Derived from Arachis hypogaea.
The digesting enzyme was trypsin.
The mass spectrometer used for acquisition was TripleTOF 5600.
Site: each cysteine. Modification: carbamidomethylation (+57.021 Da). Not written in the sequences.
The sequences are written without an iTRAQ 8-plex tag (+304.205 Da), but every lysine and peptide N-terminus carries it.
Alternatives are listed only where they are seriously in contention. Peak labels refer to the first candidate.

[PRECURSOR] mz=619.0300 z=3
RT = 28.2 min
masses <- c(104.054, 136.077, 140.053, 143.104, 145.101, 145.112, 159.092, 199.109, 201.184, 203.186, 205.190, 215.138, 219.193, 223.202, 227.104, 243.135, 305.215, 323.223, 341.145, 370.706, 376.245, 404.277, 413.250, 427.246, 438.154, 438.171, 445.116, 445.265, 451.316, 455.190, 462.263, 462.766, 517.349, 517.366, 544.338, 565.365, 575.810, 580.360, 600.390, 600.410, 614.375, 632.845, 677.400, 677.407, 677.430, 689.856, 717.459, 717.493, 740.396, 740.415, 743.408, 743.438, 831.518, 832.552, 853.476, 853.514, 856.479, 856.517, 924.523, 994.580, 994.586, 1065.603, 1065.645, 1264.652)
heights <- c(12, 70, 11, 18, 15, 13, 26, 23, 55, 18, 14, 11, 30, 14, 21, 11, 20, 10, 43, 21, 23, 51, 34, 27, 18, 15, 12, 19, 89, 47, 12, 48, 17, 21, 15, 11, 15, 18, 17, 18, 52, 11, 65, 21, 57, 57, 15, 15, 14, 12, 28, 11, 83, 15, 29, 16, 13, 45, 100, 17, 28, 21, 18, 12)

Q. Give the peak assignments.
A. 451.316 y1, 580.360 y2, 677.407 y3, 404.277 b1, 517.366 b2, 717.493 b4, 831.518 b5, 994.586 b6, 1065.645 b7, 600.410 b3-H2O, 136.077 Imm-Y, 305.215 intact tag

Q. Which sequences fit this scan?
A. VLTVNYALPEK 99%